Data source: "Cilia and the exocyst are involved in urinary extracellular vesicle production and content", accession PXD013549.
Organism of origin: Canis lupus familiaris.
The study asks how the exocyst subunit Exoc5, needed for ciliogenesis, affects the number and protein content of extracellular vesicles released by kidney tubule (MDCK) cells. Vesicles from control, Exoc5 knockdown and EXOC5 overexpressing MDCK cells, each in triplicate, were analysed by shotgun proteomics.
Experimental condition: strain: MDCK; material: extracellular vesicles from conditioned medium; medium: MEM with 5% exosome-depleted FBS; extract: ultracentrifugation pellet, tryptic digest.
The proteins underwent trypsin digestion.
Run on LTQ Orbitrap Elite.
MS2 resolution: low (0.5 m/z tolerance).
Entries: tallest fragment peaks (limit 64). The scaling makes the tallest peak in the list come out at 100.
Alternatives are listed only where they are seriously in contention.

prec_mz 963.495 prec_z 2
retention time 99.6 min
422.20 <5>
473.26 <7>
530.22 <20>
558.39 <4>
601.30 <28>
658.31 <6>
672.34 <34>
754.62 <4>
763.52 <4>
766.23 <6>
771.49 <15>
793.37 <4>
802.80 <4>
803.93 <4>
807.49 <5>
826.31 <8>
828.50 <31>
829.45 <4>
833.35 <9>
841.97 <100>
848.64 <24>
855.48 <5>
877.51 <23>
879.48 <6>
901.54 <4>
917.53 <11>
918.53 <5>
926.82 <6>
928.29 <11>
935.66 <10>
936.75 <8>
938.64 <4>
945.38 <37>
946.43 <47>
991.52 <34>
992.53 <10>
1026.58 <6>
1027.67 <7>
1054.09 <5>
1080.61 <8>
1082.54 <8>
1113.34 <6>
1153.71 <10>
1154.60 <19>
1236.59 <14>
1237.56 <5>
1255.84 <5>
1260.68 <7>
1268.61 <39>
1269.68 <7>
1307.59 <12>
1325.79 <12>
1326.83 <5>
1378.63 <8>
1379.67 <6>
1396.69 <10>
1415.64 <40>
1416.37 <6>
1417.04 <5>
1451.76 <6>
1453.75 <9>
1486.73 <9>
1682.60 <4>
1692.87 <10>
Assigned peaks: y5 = 473.26, y6 +G = 530.22, y7 +A = 601.30, y8 +A = 672.34, y9 +V = 771.49, y10 +G = 828.50, y11 +Y = 991.52, y12 +Y = 1154.60, y13 +N = 1268.61, y14 +F = 1415.64, y15 +A = 1486.73, y16 2+ +V = 793.37, y17 2+ +P = 841.97, y18 2+ +A = 877.51, y19 2+ +T = 928.29, b7 = 658.31, b9 +NY = 935.66, b13 = 1325.79, b14 +A = 1396.69, b15 +G = 1453.75, b18 +PAA = 1692.87, b5-H2O = 422.20, b9-H2O = 917.53, b10-H2O = 1080.61, b12-H2O = 1236.59, b13-H2O = 1307.59, b14-H2O = 1378.63, y10 M+1 = 829.45, b9 M+1 = 936.75, y11 M+1 = 992.53, y13 M+1 = 1269.68, b13 M+1 = 1326.83
Candidate peptides: {"ATAPVAFNYYGVAAGPAASK": 0.99}
PTMs: none; Chemical formula: C89H132N22O26; Calculated monoisotopic mass: 1924.9683 Da; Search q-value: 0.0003; Order not shown by the fragments: P16-A18, S19-K20